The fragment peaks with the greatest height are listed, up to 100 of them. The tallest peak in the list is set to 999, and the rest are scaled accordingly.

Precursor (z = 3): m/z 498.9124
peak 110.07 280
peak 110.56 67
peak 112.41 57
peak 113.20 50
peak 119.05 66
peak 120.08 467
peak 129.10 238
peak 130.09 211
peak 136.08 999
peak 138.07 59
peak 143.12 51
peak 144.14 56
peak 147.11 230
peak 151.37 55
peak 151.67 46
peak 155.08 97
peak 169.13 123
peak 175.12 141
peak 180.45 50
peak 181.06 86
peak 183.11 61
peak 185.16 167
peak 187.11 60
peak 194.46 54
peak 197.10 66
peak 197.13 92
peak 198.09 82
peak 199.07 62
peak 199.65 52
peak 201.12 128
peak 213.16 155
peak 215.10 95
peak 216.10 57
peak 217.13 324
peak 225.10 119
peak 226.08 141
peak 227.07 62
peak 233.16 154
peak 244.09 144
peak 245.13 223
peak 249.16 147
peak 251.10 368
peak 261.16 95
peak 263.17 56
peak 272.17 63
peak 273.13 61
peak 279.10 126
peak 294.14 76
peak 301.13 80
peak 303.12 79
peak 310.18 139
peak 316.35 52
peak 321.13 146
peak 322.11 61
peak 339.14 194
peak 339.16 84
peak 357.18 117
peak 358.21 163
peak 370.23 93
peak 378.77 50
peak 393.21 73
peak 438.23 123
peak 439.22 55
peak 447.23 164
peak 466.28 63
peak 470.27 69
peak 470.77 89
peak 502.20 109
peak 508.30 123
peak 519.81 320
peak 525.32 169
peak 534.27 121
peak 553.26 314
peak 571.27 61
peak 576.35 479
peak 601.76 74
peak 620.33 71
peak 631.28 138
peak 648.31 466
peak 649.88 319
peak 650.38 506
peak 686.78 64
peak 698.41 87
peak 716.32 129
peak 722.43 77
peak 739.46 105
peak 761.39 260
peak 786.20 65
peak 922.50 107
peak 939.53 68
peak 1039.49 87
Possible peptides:
  QDLVDYINSHYK (99%)
Formula: C67H99N17O22 | Theoretical neutral mass: 1493.7151 Da | Precursor error: +0.2 ppm | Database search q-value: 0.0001 | Taxon: Sparus aurata
Labelled peaks:
- 147.11: y1
- 310.18: y2
- 447.23: y3
- 534.27: y4
- 648.31: y5
- 761.39: y6
- 1039.49: y8
- 244.09: b2
- 357.18: b3
- 571.27: b5
- 129.10: y1-H2O
- 130.09: y1-NH3
- 631.28: y5-NH3
- 226.08: b2-H2O
- 227.07: b2-NH3
- 339.16: b3-H2O
- 438.23: b4-H2O
- 439.22: b4-NH3
- 553.26: b5-H2O
- 716.32: b6-H2O
- 216.10: a2
- 321.13: int. NSH-H2O
- 339.14: int. NSH
- 502.20: int. NSHY
- 110.07: H immonium
- 136.08: Y immonium

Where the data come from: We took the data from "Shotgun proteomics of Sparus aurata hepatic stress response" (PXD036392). Taxonomy: Sparus aurata. Sample details: material: liver; trial: overcrowding; time: 54 days. Enzymatic digestion was performed using trypsin. MS/MS acquired on Q Exactive.